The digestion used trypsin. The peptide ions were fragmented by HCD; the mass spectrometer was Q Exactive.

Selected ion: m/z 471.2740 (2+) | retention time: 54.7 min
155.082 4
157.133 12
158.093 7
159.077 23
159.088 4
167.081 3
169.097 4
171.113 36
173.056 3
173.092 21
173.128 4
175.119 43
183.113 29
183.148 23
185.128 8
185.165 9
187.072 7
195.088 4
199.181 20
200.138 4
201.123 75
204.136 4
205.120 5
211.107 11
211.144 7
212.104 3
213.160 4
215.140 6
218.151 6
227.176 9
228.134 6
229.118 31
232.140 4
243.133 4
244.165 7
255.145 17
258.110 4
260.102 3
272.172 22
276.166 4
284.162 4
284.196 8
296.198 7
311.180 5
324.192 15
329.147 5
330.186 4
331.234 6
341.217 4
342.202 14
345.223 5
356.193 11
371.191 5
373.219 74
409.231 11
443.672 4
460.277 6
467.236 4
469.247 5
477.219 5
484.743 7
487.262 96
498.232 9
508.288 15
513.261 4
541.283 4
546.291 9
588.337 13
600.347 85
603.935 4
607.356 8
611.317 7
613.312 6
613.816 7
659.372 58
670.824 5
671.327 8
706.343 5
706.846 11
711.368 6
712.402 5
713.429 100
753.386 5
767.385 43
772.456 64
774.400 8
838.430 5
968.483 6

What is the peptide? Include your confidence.
EVLLNPTR
Certainty: 99%
Alternative assignments: none

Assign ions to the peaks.
713.429 y6+
487.262 y4+
600.347 y5+
201.123 a2+
373.219 y3+
175.119 y1+
229.118 b2+
199.181 int. LL-CO
324.192 b3-H2O+
342.202 b3+
356.193 y3-NH3+
211.107 b2-H2O+
185.165 int. VL-CO
227.176 int. LL
158.093 y1-NH3+
228.134 int. LN
469.247 y4-H2O+
200.138 int. LN-CO
213.160 int. VL
276.166 y2+
341.217 int. LLN
212.104 int. NP

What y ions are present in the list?
y1, y2, y3, y4, y5 and y6.

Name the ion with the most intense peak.
m/z 713.429 is labelled y6+, which refers to the last 6 residues (LLNPTR), charge 1+.

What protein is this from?
3-phosphoshikimate 1-carboxyvinyltransferase (aroA, O67494), residues 257 to 264.